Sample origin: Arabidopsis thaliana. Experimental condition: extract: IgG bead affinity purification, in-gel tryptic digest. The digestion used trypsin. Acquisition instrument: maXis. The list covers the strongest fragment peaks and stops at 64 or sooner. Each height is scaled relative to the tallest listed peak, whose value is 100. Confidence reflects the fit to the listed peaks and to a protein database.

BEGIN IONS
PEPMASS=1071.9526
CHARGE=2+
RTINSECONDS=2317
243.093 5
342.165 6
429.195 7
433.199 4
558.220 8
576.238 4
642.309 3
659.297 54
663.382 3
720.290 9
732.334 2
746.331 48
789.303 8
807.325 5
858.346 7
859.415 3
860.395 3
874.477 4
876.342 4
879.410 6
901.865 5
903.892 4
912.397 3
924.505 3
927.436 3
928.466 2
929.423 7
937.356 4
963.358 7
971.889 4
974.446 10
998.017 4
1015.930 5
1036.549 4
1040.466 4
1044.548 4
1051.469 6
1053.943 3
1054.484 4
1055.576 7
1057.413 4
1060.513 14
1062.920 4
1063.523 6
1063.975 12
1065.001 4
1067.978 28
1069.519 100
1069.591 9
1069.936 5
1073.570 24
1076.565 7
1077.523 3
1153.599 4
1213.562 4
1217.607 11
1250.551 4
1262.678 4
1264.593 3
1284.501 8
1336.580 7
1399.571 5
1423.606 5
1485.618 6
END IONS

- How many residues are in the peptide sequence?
  Residue count: 20.

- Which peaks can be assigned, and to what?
  433.199 -> y3, 659.297 -> y5, 746.331 -> y6, 859.415 -> y7, 974.446 -> y8, 1336.580 -> y12, 1423.606 -> y13, 243.093 -> b2, 342.165 -> b3, 429.195 -> b4, 576.238 -> b5, 720.290 -> b7, 807.325 -> b8, 1284.501 -> b13, 558.220 -> b5-H2O, 789.303 -> b8-H2O, 876.342 -> b9-H2O, 963.358 -> b10-H2O

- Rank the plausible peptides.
  (+42.01)-AEVSM(+15.99)GSSSSSTDLSPEEER (confidence 0.99)

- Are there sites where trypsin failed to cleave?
  There are none.